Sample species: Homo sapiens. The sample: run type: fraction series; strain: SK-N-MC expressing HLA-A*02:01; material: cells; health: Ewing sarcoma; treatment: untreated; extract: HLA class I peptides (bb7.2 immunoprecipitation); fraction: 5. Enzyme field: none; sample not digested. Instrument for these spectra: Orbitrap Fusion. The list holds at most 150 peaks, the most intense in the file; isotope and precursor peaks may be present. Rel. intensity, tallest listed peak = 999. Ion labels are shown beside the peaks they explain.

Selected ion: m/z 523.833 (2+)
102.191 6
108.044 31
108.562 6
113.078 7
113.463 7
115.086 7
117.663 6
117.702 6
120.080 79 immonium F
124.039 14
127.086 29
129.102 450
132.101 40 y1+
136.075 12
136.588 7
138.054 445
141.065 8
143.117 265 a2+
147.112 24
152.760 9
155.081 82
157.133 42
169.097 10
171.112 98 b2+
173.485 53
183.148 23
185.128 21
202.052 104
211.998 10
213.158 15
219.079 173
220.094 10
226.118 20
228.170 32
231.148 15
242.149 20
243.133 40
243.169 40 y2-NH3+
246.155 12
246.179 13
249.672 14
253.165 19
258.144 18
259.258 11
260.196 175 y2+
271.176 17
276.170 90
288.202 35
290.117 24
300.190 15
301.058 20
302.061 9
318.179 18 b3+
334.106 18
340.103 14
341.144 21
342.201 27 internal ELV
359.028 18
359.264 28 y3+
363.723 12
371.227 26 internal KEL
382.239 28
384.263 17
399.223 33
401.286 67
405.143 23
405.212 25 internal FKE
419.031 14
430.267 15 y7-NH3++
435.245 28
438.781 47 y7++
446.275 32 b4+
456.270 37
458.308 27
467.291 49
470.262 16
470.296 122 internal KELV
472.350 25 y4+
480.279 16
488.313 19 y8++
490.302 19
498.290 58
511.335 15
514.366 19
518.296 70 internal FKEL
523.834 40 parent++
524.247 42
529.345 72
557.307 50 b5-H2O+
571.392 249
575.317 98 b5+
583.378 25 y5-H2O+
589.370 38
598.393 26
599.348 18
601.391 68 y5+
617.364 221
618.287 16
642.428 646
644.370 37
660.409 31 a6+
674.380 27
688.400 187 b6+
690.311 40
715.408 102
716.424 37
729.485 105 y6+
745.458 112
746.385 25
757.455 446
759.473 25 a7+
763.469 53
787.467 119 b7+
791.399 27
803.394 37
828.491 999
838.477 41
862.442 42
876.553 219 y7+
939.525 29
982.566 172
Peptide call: AVFKELVKL - very high
Modifications: none
Elemental formula: C51H87N11O12
Calculated monoisotopic mass: 1045.6536 Da
Share of listed intensity explained: 26%
Precursor neutral mass: 1045.651 Da
Order not shown by the fragments: none